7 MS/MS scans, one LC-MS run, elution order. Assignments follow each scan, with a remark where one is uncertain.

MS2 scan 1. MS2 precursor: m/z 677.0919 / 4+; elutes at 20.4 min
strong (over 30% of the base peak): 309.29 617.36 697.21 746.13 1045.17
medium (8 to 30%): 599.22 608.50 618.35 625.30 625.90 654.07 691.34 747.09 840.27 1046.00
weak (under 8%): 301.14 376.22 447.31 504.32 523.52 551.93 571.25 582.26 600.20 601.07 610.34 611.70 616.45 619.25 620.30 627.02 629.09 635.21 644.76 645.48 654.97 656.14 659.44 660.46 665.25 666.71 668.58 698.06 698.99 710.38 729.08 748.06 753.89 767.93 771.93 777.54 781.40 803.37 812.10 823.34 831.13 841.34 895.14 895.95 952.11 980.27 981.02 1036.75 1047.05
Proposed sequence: [+229.1629]-GEHGPP[+15.9949]GPAGFP[+15.9949]GAP[+15.9949]GQNGEP[+15.9949]GAK[+229.1629]
Estimated confidence: 0.65
Peak annotations: 1045.17 = b20++ | 746.13 = b14++ | 617.36 = y4 | 309.29 = y4++ | 625.30 = b11++ | 618.35 = y4 13C | 608.50 = y10++ | 895.14 = b17++ | 504.32 = y3 | 376.22 = y1 | 447.31 = y2 | 710.38 = b13++ | 952.11 = b18++ | 803.37 = y6 | 729.08 = y13++

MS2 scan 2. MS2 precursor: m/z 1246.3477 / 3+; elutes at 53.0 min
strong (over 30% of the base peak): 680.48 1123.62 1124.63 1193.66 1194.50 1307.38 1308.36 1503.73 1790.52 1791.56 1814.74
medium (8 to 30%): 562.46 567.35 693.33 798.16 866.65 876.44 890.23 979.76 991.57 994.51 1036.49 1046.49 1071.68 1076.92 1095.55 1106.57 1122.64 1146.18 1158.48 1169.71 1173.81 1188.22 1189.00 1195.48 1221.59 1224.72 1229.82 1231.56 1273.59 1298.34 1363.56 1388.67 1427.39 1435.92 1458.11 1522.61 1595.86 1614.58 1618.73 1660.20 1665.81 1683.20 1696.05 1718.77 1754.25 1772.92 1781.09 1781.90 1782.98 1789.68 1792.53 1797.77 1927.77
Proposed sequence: [+229.1629]-AAHK[+229.1629]QEPGLGFSFELTEQQK[+229.1629]EFQATAR picked at isotope +1
Estimated confidence: 0.98
Elemental formula: C159[13C]12H266N41[15N]3O49
Calculated mass: 3734.9989 Da
Matched intensity: 40%
Stretches of unproven order: P7-L9, G10-F11, S12-E14, T16-K20, A24-A26
Peak annotations: 1307.38 = y21++ | 1123.62 = b6 | 1124.63 = b6 13C | 1146.18 = y26+++ | 1522.61 = b21++ | 1781.90 = b26++ | 1188.22 = b26+++ | 1106.57 = b6-NH3 | 1435.92 = y23++ or y10 | 1683.20 = y25++ | 979.76 = b14++ | 1173.81 = y18++ | 994.51 = b5 | 1614.58 = y24++ | 890.23 = y13++ | 1298.34 = y21-H2O++ | 866.65 = b4 | 1660.20 = b23++ | 1036.49 = b15++ | 798.16 = b11++ | 693.33 = y6 | 1071.68 = y16++ | 1458.11 = b20++ | 1595.86 = b22++ | 1665.81 = y12 | 1718.77 = y26++ | 562.46 = b6++

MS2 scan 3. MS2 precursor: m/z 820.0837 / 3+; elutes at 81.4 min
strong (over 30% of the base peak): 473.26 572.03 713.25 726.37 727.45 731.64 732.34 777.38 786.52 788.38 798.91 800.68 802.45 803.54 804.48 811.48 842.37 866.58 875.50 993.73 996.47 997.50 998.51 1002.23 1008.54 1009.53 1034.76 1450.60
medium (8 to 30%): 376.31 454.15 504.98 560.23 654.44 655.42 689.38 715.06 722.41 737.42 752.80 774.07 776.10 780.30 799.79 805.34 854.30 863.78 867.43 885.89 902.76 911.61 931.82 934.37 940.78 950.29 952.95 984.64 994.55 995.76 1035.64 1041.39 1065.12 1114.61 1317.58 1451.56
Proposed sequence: [+229.1629]-GPDGVC[+125.0477]IPC[+125.0477]QPGQPGQLVGR picked at isotope +1
Estimated confidence: 0.90
Elemental formula: C103[13C]4H170N29[15N]O32S2
Calculated mass: 2456.2143 Da
Matched intensity: 24%
Stretches of unproven order: G1-V5, P8-Q10, P14-G15, Q16-R20
Peak annotations: 996.47 = b7 | 726.37 = y7 | 802.45 = b12++ | 731.64 = y13++ | 866.58 = b13++ | 1008.54 = y10 | 788.38 = y14++ | 572.03 = y5 | 655.42 = b5 | 911.61 = y9 | 934.37 = b15-H2O++ | 774.07 = b11++ | 504.98 = y10++ | 854.30 = y8

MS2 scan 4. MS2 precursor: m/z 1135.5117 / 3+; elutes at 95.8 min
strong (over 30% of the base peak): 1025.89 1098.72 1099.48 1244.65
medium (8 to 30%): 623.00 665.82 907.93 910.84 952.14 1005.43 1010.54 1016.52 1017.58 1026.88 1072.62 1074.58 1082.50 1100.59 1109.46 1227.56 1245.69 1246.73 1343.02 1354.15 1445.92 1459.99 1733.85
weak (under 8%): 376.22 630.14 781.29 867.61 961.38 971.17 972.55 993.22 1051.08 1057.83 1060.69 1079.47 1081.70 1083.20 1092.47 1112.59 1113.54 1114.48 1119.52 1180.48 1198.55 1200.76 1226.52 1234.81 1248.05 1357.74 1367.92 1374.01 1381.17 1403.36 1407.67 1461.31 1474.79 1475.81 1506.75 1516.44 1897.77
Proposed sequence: no confident match

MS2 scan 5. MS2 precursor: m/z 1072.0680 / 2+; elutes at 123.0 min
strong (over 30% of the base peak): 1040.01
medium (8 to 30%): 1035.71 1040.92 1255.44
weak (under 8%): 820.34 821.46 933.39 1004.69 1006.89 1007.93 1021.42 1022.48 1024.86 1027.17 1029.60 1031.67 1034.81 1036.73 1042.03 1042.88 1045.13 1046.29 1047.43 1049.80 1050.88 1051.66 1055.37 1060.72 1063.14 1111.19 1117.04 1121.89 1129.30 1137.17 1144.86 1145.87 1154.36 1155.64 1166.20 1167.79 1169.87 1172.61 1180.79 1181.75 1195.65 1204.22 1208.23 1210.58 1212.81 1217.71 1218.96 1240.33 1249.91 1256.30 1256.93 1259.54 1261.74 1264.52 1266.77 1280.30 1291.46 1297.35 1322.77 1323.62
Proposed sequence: none found

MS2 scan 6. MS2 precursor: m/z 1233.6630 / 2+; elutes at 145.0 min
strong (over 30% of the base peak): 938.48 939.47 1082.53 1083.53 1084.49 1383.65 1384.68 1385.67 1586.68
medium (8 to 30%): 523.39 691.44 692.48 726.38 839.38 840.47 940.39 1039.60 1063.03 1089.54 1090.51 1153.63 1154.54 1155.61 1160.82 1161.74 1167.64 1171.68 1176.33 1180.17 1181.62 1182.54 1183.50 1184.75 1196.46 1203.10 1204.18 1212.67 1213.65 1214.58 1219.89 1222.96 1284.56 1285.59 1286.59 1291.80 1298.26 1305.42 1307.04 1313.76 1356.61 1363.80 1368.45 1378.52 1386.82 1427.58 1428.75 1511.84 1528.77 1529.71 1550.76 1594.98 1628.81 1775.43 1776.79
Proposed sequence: [+229.1629]-YDAFLVTNMVPMYPAFK[+229.1629] picked at isotope +1
Estimated confidence: 0.55
Other candidates: [+229.1629]-YDAFLVTN[+0.9840]MVPMYPAFK[+229.1629] [0.45]
Peak annotations, taking the likeliest candidate: 1082.53 = y7 | 1383.65 = b10 | 938.48 = b6 | 691.44 = y4 | 1284.56 = b9 | 839.38 = b5 | 726.38 = b4 | 1039.60 = b7 | 1181.62 = y8 | 1153.63 = b8 | 523.39 = y2

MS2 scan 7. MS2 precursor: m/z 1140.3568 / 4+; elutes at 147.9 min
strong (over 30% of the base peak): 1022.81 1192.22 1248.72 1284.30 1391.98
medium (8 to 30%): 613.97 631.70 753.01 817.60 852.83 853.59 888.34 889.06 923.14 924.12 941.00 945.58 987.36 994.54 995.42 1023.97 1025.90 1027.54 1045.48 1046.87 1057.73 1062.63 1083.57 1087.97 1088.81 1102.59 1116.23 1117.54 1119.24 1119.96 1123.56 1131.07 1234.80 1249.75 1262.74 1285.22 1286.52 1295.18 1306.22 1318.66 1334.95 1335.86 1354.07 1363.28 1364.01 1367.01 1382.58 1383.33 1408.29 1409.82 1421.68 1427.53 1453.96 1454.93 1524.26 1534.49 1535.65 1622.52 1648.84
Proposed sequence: [+229.1629]-LLGTIYTAAEEIEAAGGTALPC[+125.0477]VVDVRDEQQINSAVEK[+229.1629] picked at isotope +1
Estimated confidence: 0.90
Elemental formula: C193[13C]8H328N48[15N]2O67S
Calculated mass: 4556.3726 Da
Matched intensity: 37%
Stretches of unproven order: L1-A8, A9-E10, E11-A14, P21-Q30, Q31-K38
Peak annotations: 1192.22 = y18++ | 1248.72 = y19++ | 1022.81 = b19-H2O++ | 1391.98 = y23++ | 1284.30 = y20++ | 1363.28 = y22++ | 1334.95 = y21++ | 1062.63 = b8 | 1427.53 = y24++ | 1117.54 = y8 | 1262.74 = b10

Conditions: Biological source: Mus musculus. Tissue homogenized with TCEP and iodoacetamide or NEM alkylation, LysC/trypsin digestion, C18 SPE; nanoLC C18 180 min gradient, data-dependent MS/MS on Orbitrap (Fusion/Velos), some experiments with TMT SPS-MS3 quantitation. Digestion of the proteins employed trypsin. MS instrument: LTQ Orbitrap Velos | fragmentation: CID. MS2 resolution: low (0.5 m/z tolerance).